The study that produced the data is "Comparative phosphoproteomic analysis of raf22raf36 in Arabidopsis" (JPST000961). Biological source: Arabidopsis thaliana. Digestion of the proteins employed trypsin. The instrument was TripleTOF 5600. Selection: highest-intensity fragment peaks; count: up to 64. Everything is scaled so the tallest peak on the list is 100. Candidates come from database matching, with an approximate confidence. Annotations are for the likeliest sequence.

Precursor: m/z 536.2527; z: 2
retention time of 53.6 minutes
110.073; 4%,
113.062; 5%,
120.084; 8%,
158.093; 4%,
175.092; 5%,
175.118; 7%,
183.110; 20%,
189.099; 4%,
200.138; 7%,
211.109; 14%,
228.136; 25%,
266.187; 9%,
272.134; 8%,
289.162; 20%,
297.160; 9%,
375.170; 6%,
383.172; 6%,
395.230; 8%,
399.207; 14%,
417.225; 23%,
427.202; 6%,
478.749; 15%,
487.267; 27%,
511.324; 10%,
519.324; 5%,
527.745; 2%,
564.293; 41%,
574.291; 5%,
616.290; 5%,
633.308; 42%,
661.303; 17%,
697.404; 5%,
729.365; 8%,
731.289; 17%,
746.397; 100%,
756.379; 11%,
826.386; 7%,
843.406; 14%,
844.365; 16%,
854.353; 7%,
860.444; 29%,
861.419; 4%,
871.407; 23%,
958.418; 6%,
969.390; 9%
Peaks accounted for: 175.12: y(1) +R, 289.16: y(2) +N, 417.23: y(3) +Q, 564.29: y(4) +F, 731.29: y(5) +S(ph), 844.37: y(6) +L, 958.42: y(7) +N, 228.14: b(2) +LN, 158.09: y(1)-NH3, 272.13: y(2)-NH3, 633.31: y(5)-H3PO4, 746.40: y(6)-H3PO4, 860.44: y(7)-H3PO4, 211.11: b(2)-NH3, 200.14: a(2), 487.27: precursor-H3PO4++, 527.75: precursor-NH3++
Proposed sequence: LNLS(ph)FQNR
Est. probability: 0.99
Mods: phosphorylation on S4; Error: -0.2 ppm; Matched intensity: 61%; Cleavages seen: 7 of 7; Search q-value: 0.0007